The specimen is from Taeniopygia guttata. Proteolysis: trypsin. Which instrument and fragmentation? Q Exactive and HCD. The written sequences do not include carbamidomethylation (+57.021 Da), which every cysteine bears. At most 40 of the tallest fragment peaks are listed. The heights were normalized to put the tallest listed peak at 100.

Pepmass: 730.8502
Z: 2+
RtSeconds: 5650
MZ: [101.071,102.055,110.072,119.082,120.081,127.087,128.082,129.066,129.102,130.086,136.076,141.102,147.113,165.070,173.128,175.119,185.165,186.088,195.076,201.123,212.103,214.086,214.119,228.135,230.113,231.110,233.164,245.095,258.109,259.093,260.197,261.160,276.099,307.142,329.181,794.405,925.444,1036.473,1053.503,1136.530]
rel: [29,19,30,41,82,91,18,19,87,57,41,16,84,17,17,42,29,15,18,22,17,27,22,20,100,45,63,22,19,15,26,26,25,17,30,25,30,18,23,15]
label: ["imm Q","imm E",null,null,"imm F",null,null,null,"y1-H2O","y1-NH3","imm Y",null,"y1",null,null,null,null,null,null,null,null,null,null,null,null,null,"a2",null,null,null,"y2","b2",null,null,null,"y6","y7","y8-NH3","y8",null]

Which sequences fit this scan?
LFM(ox)QMNEQYLK
Certainty: 99%

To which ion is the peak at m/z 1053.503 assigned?
The peak at m/z 1053.503 comes from y8, that is, the last 8 residues (QMNEQYLK), charge 1+.

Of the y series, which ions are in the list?
y1, y2, y6, y7 and y8.